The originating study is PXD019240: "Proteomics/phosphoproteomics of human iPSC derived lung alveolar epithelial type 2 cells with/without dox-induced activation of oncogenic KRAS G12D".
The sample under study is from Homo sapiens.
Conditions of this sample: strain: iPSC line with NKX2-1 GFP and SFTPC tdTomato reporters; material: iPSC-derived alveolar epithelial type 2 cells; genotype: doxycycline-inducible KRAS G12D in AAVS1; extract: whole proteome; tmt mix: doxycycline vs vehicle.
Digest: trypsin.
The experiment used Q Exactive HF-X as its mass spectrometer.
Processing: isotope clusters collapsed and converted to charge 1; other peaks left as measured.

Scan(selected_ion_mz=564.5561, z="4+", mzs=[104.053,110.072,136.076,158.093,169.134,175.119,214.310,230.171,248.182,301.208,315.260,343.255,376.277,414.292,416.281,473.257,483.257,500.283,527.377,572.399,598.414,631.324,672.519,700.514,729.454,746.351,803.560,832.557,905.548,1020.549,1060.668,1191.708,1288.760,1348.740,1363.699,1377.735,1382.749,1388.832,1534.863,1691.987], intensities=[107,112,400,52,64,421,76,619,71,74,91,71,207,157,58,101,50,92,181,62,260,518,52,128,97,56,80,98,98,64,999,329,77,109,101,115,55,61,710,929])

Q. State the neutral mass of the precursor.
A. 2254.195 Da, where the mass equals 4 times (m/z − 1.00728).

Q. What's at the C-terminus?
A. Lysine, symbol K.

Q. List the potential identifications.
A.
#1 [+229.1629]-ALLAMYTNQAEQC[+57.0215]RK[+229.1629] (almost certain, 99%)

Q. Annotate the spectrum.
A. 104.053 [imm M], 136.076 [imm Y], 230.171 [cleaved tag], 301.208 [b1], 376.277 [y1], 414.292 [b2], 527.377 [b3], 598.414 [b4], 729.454 [b5], 1020.549 [y6], 1363.699 [y9]

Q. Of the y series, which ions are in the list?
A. y1, y6 and y9.

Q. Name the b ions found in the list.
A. b1, b2, b3, b4 and b5.

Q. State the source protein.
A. Signal recognition particle subunit SRP72 (SRP72, O76094), residues 311 to 325.